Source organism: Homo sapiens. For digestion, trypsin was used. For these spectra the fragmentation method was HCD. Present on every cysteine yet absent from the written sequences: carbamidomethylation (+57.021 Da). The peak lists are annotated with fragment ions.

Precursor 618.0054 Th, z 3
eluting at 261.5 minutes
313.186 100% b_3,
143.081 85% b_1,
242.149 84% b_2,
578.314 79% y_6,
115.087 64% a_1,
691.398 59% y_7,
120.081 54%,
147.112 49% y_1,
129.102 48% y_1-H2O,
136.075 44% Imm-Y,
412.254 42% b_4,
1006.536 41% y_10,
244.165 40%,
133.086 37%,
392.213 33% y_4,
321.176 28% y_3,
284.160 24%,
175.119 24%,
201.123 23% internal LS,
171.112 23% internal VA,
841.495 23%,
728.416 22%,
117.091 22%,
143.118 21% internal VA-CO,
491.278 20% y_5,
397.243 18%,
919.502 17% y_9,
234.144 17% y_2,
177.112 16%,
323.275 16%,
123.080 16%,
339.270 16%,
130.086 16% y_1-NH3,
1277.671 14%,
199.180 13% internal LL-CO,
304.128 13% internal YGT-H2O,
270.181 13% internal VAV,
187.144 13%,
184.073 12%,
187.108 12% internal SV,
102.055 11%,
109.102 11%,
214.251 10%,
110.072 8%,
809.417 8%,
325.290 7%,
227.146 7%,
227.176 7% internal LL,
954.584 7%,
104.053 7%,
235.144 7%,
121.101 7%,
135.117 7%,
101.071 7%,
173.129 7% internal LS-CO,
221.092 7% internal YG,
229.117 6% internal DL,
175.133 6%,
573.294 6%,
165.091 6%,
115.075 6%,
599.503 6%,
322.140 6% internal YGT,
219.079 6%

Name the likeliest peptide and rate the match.
#1 [Carbamyl]-VVAVYGTLSDLLSVASSK (near certain)